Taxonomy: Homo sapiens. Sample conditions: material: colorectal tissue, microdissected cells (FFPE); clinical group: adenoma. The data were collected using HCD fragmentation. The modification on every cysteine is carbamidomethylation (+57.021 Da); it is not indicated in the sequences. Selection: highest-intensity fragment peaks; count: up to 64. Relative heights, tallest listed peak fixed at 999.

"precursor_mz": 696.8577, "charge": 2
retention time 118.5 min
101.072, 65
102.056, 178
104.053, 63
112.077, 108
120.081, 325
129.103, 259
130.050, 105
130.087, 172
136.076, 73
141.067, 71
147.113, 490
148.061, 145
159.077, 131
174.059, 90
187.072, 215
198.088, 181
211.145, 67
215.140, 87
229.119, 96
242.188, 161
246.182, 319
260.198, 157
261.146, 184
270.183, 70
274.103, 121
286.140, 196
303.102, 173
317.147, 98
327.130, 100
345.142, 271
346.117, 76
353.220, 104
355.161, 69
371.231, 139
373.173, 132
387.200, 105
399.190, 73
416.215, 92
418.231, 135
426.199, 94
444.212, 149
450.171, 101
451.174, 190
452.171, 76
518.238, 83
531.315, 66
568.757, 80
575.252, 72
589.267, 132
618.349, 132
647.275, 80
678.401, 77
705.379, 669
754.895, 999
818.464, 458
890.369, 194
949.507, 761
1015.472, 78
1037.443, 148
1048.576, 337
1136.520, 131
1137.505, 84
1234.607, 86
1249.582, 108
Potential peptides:
1. ASGEVMISSLGDVK (prob. 99%)
Modified residues: none | Formula: C58H101N15O22S | Intensity explained: 55% | Organism: Homo sapiens | Precursor neutral mass: 1391.701 Da | Residues the ladder does not order: A1-S2, G3-E4, G11-D12
Explained peaks: 949.507 = y9 | 705.379 = y7 | 147.113 = y1 | 818.464 = y8 | 1048.576 = y10 | 246.182 = y2 | 345.142 = b4 | 129.103 = y1-H2O | 187.072 = internal GE | 286.140 = internal GEV | 198.088 = b3-H2O | 102.056 = immonium E | 130.087 = y1-NH3 | 444.212 = b5 | 418.231 = y4 | 373.173 = internal SGEV | 618.349 = y6 | 159.077 = b2 | 274.103 = internal SGE | 327.130 = b4-H2O | 317.147 = a4 | 229.119 = internal EV | 426.199 = b5-H2O | 416.215 = a5 | 575.252 = b6 | 141.067 = b2-H2O | 531.315 = y5 | 104.053 = immonium M